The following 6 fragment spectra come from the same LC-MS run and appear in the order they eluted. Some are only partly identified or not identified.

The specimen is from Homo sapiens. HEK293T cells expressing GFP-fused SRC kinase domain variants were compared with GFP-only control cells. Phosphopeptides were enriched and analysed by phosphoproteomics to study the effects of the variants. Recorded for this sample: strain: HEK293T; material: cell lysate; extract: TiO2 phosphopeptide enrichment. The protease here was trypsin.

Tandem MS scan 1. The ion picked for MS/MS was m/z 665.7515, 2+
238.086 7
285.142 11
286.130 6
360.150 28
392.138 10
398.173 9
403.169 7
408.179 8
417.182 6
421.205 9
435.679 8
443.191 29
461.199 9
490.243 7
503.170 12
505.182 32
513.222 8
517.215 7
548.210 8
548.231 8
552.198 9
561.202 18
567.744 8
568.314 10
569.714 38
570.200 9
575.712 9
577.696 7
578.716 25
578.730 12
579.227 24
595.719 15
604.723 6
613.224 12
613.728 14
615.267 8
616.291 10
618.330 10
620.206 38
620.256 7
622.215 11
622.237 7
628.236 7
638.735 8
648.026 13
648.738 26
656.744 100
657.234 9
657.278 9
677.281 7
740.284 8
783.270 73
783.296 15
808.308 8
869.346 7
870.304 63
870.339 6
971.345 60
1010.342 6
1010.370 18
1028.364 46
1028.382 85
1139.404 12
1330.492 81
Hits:
1. SSQGTSYDSY[Phospho]R	99%
Identified fragments: 360.15 [b4], 392.14 [y5 2+], 443.19 [b5-H2O], 461.20 [b5], 505.18 [y3], 548.23 [b6], 569.71 [y9-H2O 2+], 570.20 [y9-NH3 2+], 578.72 [y9 2+], 613.22 [y10-H2O 2+], 613.73 [y10-NH3 2+], 620.21 [y4], 622.24 [y10 2+], 656.74 [precursor-H2O 2+], 657.23 [precursor-NH3 2+], 783.27 [y5], 808.31 [b8-H2O], 870.30 [y6], 971.35 [y7], 1010.37 [y8-H2O], 1028.36 [y8], 1139.40 [y9-NH3], 1330.49 [precursor]

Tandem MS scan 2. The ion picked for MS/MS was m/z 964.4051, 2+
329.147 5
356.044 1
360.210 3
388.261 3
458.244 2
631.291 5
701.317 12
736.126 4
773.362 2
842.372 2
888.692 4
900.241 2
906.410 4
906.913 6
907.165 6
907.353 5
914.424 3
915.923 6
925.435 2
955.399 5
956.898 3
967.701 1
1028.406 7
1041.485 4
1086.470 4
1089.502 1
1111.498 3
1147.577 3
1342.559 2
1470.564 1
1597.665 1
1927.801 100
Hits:
1. ASATSVSS[Phospho]AGEQAAGDPEGR	35%
2. ASATSVS[Phospho]SAGEQAAGDPEGR	35%
3. ASATS[Phospho]VSSAGEQAAGDPEGR	15%
Positional isomers that this scan does not fully resolve.
Identified fragments (best match): 458.24 [y4], 701.32 [y7], 955.40 [precursor-H2O 2+], 1028.41 [b11], 1086.47 [y11], 1470.56 [b16], 1597.67 [y16], 1927.80 [precursor]

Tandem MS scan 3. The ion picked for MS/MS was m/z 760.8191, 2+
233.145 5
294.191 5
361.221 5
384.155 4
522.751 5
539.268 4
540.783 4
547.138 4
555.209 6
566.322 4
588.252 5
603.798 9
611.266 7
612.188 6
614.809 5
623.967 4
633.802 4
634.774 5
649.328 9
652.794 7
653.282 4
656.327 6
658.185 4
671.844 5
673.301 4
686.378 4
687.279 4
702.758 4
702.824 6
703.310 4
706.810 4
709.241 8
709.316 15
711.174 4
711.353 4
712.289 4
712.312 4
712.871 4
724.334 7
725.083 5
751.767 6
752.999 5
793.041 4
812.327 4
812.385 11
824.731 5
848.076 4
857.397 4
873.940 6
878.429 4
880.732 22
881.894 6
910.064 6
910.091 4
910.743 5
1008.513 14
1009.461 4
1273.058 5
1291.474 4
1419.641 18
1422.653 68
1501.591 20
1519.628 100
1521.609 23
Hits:
1. SEES[Phospho]PVYSNSSVR	90%
Identified fragments: 361.22 [y3], 539.27 [y10-H3PO4 2+], 588.25 [y10 2+], 603.80 [y11-H3PO4 2+], 611.27 [b6-H3PO4], 649.33 [y6], 709.24 [b6], 812.39 [y7], 1008.51 [y9]

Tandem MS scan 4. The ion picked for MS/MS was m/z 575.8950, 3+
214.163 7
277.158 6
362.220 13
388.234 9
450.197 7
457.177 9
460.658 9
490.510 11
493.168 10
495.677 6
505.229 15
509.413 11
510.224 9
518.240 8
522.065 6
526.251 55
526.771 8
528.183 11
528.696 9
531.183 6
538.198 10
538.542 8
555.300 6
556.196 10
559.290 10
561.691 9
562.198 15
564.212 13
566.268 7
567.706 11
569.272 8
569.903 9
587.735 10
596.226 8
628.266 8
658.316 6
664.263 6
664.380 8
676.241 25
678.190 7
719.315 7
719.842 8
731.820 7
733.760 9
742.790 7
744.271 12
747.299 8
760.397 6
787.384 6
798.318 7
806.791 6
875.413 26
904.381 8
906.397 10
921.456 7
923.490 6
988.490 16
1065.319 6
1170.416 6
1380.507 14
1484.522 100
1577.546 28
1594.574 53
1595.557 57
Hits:
1. LQDEANY[Phospho]HLY[Phospho]GSR	80%
2. LQDEANY[Phospho]HLYGS[Phospho]R	5%
Positional isomers that this scan does not fully resolve.
Identified fragments (best match): 528.18 [y7 2+], 538.20 [y12 3+], 562.20 [y4], 676.24 [y10-H2O 2+], 733.76 [y11-H2O 2+], 806.79 [y12 2+], 1484.52 [y11], 1594.57 [y12-H2O], 1595.56 [y12-NH3]

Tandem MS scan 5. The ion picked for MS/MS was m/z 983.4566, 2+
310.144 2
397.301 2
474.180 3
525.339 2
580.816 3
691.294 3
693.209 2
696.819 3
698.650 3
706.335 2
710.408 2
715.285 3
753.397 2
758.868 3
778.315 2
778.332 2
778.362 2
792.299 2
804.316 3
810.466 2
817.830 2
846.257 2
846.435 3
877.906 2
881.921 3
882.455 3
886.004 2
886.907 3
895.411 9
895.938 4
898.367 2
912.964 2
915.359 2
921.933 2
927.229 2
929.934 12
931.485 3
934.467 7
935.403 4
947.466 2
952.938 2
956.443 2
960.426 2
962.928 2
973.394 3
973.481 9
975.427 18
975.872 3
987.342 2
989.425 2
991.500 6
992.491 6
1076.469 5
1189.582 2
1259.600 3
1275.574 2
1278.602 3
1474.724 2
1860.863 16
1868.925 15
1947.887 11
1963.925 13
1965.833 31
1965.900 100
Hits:
1. KPVTVS[Phospho]PTTPTSPTEGEAS	80%
2. KPVTVSPTT[Phospho]PTSPTEGEAS	5%
Positional isomers that this scan does not fully resolve.
Identified fragments (best match): 474.18 [y5-H2O], 525.34 [b5], 753.40 [b15-H3PO4 2+], 846.44 [b17-H3PO4 2+], 886.91 [b17-NH3 2+], 895.41 [b17 2+], 921.93 [b18-H2O 2+], 934.47 [precursor-H3PO4 2+], 973.48 [b9-H2O], 975.43 [y10], 991.50 [b9], 1076.47 [y11], 1189.58 [b11], 1259.60 [b12-NH3], 1474.72 [b14], 1860.86 [b18], 1965.90 [precursor]

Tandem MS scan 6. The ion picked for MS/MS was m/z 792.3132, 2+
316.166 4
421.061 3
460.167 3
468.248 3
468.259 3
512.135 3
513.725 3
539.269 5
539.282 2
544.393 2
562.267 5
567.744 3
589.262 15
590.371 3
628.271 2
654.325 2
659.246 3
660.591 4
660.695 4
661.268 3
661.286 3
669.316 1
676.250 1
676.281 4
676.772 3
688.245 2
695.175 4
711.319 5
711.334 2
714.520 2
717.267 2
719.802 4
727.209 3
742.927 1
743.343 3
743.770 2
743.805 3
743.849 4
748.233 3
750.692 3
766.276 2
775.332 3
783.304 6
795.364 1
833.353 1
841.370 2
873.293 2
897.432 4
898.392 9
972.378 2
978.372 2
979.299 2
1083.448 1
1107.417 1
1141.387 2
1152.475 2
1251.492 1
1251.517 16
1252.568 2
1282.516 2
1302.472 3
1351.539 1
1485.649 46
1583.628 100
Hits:
1. FS[Phospho]VSGEGEGDATYGK	45%
2. FSVS[Phospho]GEGEGDATYGK	45%
Positional isomers that this scan does not fully resolve.
Identified fragments (best match): 316.17 [b3-H3PO4], 468.25 [y4], 513.73 [y10 2+], 539.28 [y5], 589.26 [b6-H3PO4], 711.33 [y7], 775.33 [b8-H3PO4], 783.30 [precursor-H2O 2+], 873.29 [b8], 1083.45 [y11], 1152.48 [y12-H2O], 1282.52 [b13-H3PO4], 1583.63 [precursor]